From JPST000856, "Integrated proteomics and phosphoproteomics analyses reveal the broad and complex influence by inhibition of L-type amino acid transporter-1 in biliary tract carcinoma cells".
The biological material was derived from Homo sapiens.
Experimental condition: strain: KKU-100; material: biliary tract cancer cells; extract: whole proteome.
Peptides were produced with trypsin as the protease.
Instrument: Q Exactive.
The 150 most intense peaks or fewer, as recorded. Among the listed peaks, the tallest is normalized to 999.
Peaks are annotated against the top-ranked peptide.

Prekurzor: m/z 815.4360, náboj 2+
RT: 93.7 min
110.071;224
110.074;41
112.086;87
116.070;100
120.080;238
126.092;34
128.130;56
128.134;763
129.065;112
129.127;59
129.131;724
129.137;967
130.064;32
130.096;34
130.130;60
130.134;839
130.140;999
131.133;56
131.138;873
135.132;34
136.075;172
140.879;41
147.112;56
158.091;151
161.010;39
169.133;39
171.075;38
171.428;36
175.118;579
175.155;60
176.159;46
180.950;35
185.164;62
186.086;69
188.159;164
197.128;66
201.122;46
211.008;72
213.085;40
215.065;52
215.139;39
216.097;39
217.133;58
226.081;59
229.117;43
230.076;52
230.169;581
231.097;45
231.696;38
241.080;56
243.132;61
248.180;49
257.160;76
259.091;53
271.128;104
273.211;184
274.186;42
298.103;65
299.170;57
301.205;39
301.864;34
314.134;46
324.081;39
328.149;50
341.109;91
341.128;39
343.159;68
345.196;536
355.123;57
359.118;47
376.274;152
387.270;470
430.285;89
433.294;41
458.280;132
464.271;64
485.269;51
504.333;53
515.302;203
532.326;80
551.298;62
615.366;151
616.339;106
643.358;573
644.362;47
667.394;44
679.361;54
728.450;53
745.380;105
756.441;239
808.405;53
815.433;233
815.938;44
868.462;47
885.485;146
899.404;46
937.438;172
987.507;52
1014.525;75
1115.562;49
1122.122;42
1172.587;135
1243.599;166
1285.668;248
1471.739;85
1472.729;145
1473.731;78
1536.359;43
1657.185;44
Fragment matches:
- 130.140: tag reporter
- 129.137: tag reporter
- 131.138: tag reporter
- 130.134: tag reporter
- 128.134: tag reporter
- 129.131: tag reporter
- 230.169: intact tag
- 175.118: y1
- 643.358: b4
- 345.196: b1
- 387.270: y3
- 1285.668: y11
- 756.441: b5
- 815.433: precursor++
- 515.302: b3
- 1243.599: b9
- 615.366: a4
- 158.091: y1-NH3
- 885.485: b6
- 1172.587: y10
- 458.280: b2
- 616.339: y5
- 745.380: y6
- 341.109: int(END-H2O)
- 430.285: a2
- 112.086: imm. R-NH3
- 257.160: y2-NH3
- 1014.525: b7
- 186.086: int(GQ)
- 343.159: int(NDL)
- 243.132: int(IE)
- 130.130: tag reporter
- 129.127: tag reporter
- 299.170: int(LGQ)
- 131.133: tag reporter
- 241.080: int(EE-H2O)
- 128.130: tag reporter
- 259.091: int(EE)
- 728.450: a5
- 230.076: int(ND)
- 987.507: y8
- 485.269: y4-NH3
- 1115.562: y9
- 868.462: b6-NH3
- 644.362: b4 iso1
- 359.118: int(END)
- 201.122: int(DL-CO)
- 231.097: int(EE-CO)
- 815.938: precursor++ iso1
- 229.117: int(DL)
- 274.186: y2
- 215.139: int(IE-CO)
Top hit: (+229.16)-DLGQIEENDLVR
Confidence: almost certain
Formula: C66[13C]4H117N18[15N]O25
Calculated mass: 1628.8573 Da
Intensity explained: 74%
Backbone bonds with an ion: 10 of 11
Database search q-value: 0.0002
Organism: Homo sapiens
Measured neutral mass: 1628.857 Da
Residues the ladder does not order: N8-D9